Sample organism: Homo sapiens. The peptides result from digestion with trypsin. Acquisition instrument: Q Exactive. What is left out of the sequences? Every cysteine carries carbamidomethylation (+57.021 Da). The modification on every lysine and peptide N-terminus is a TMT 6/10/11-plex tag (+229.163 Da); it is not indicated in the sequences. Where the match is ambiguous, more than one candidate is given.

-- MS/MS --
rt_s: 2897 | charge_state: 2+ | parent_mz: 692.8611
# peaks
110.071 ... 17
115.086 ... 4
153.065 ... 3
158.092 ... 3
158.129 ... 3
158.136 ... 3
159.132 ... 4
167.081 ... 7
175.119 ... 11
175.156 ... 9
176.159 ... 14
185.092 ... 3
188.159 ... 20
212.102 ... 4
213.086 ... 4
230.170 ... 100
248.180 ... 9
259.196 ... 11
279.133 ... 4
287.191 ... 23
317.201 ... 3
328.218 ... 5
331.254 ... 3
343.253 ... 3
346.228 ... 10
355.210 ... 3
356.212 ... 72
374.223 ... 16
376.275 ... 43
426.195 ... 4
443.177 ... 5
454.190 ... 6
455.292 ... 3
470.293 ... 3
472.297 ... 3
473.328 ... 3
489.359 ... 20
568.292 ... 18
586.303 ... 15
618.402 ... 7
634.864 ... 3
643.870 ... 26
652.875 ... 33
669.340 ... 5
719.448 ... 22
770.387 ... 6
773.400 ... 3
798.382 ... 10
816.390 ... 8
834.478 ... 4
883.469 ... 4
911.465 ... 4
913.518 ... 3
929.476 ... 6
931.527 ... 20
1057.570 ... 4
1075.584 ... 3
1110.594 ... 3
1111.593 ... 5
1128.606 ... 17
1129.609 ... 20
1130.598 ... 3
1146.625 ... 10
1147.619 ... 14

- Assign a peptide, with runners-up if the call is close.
  GS(+79.97)PDTEIK (0.99)

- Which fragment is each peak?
  internal-PD-CO 185.092
internal-PD 213.086
whole tag 230.170
a1 259.196
b1 287.191
b2-H3PO4 356.212
y1 376.275
a2 426.195
internal-PDTE 443.177
b2 454.190
y2 489.359
b4-H3PO4 568.292
y3 618.402
precursor-H3PO4 2+ 643.870
b5-H3PO4 669.340
y4 719.448
b6-H3PO4 798.382
y5 834.478
b7-H3PO4 911.465
y6-H2O 913.518
y6 931.527

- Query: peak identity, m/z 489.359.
  Peak m/z 489.359 -> y2: the last 2 residues (IK), charge 1+.

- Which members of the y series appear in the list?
  y1, y2, y3, y4, y5 and y6.

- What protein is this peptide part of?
  Isoform 3 of Histone acetyltransferase KAT6B (KAT6B, Q8WYB5-3), residues 370 to 377.

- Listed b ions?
  b1 and b2.